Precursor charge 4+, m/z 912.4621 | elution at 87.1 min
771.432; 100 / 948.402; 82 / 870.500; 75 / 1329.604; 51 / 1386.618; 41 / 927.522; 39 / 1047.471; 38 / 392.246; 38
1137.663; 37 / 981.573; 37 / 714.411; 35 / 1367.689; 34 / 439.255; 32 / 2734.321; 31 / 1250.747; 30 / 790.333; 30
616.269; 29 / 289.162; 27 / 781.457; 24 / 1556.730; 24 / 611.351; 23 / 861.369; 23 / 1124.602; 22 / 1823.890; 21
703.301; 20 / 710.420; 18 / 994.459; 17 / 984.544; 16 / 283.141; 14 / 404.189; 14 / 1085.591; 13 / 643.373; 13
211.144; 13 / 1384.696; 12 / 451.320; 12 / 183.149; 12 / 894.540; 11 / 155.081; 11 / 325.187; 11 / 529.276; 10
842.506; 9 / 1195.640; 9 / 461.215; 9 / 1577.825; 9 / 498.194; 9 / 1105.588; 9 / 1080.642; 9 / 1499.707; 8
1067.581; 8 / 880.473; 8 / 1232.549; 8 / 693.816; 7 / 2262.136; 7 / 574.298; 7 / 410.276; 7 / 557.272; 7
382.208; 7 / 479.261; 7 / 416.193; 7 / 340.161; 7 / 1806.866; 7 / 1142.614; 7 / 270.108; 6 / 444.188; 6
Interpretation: [TMTpro]-SPPGAGVGGTGAGDPLLDPGLGLGPGQVSASSPDDGGR
Certainty: 99%
Not ruled out: none
Theoretical neutral mass: 3645.8195 Da
Precursor error: -0.1 ppm
Matched intensity: 74%
Protein's organism: Rattus norvegicus
Neutral mass: 3645.819 Da
Residues the ladder does not order: P2-G4, A12-D14, P15-D18, P19-L21, G26-Q27, P33-D34, G36-R38
Identified fragments:
771.432; 100 (b6) / 948.402; 82 (y10) / 870.500; 75 (b7) / 1329.604; 51 (y14) / 1386.618; 41 (y15) / 927.522; 39 (b8) / 1047.471; 38 (y11) / 392.246; 38 (b1)
1137.663; 37 (n/a) / 981.573; 37 (n/a) / 714.411; 35 (b5) / 1367.689; 34 (b14-H2O) / 439.255; 32 (internal-DPLL) / 2734.321; 31 (n/a) / 1250.747; 30 (n/a) / 790.333; 30 (y8)
616.269; 29 (y6) / 289.162; 27 (y3) / 781.457; 24 (n/a) / 1556.730; 24 (y17) / 611.351; 23 (n/a) / 861.369; 23 (y9) / 1124.602; 22 (b11-H2O) / 1823.890; 21 (y20)
703.301; 20 (y7) / 710.420; 18 (n/a) / 994.459; 17 (n/a) / 984.544; 16 (b9) / 283.141; 14 (internal-PGQ) / 404.189; 14 (y4) / 1085.591; 13 (b10) / 643.373; 13 (b4)
211.144; 13 (internal-PL) / 1384.696; 12 (n/a) / 451.320; 12 (n/a) / 183.149; 12 (internal-PL-CO) / 894.540; 11 (n/a) / 155.081; 11 (internal-PG) / 325.187; 11 (internal-PGLG) / 529.276; 10 (n/a)
842.506; 9 (a7) / 1195.640; 9 (b12-H2O) / 461.215; 9 (n/a) / 1577.825; 9 (b16-H2O) / 498.194; 9 (n/a) / 1105.588; 9 (n/a) / 1080.642; 9 (n/a) / 1499.707; 8 (y16)
1067.581; 8 (b10-H2O) / 880.473; 8 (n/a) / 1232.549; 8 (y13) / 693.816; 7 (y15++) / 2262.136; 7 (y24) / 574.298; 7 (n/a) / 410.276; 7 (n/a) / 557.272; 7 (n/a)
382.208; 7 (internal-PGQV) / 479.261; 7 (internal-PPGAGV) / 416.193; 7 (n/a) / 340.161; 7 (internal-GPGQ) / 1806.866; 7 (y20-NH3) / 1142.614; 7 (b11) / 270.108; 6 (internal-GDP) / 444.188; 6 (n/a)

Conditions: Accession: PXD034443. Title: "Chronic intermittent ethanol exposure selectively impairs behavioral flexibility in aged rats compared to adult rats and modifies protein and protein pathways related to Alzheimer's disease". Species of origin: Rattus norvegicus. Experimental condition: material: hippocampus; time: young adult (8 weeks old at start); tmt mix: ethanol gavage and water gavage rats; fraction: 18. For digestion, trypsin was used. For these measurements the instrument was Q Exactive HF.